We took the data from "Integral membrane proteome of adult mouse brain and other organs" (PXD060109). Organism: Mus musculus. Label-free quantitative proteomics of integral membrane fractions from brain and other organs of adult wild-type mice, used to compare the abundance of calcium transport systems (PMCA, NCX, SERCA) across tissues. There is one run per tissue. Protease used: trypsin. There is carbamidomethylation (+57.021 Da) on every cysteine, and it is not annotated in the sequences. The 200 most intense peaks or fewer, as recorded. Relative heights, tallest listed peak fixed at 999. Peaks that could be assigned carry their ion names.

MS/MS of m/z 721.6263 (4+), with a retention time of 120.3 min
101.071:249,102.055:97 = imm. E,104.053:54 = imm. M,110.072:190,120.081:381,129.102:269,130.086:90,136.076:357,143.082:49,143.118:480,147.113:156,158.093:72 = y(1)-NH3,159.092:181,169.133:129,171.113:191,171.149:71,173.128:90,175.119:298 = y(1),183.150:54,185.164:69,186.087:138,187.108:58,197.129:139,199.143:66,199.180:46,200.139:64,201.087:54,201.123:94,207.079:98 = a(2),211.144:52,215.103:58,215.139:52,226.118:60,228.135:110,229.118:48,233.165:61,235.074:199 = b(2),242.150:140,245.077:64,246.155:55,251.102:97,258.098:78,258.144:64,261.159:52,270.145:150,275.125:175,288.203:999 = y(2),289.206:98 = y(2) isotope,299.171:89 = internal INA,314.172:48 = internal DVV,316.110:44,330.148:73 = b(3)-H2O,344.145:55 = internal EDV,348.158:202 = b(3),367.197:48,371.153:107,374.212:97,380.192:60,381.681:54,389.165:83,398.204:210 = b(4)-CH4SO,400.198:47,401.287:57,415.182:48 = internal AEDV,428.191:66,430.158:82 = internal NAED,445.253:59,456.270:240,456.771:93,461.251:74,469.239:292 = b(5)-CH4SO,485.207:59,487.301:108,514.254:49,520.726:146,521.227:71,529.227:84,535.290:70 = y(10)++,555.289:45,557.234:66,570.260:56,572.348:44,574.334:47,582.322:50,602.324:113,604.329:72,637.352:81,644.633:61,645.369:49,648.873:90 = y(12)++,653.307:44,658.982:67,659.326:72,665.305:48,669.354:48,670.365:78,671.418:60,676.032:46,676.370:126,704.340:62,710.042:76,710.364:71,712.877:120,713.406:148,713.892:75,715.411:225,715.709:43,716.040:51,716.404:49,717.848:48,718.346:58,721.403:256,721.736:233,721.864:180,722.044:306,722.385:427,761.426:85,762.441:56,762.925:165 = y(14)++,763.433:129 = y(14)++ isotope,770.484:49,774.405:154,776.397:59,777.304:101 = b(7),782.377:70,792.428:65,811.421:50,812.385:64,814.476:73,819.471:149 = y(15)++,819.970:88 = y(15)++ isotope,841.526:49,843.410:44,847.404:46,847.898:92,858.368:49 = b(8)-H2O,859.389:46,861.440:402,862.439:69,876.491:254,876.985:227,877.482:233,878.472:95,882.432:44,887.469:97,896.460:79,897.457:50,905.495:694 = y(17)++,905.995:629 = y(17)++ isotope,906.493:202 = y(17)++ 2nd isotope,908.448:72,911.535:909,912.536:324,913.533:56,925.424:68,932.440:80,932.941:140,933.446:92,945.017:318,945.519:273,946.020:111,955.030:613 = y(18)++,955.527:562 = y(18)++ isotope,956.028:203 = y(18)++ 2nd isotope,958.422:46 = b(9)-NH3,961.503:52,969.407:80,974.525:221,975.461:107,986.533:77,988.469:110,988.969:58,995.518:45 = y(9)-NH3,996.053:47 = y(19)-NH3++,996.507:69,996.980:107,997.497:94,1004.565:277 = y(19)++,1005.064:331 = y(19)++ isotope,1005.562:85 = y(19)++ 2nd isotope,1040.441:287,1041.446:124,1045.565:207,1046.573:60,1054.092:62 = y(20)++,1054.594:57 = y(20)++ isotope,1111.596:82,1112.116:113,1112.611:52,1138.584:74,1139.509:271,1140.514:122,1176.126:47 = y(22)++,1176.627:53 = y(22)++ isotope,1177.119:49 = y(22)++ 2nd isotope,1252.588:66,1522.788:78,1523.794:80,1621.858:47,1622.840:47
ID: M(+15.99)SINAEDVVVGDLVEVKGGDRIPADLR, probability 0.99
Explained intensity: 30%
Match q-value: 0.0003
From protein: Sodium/potassium-transporting ATPase subunit alpha-1 (Atp1a1, Q8VDN2)
Residues: 178-204
Observed mass: 2882.476 Da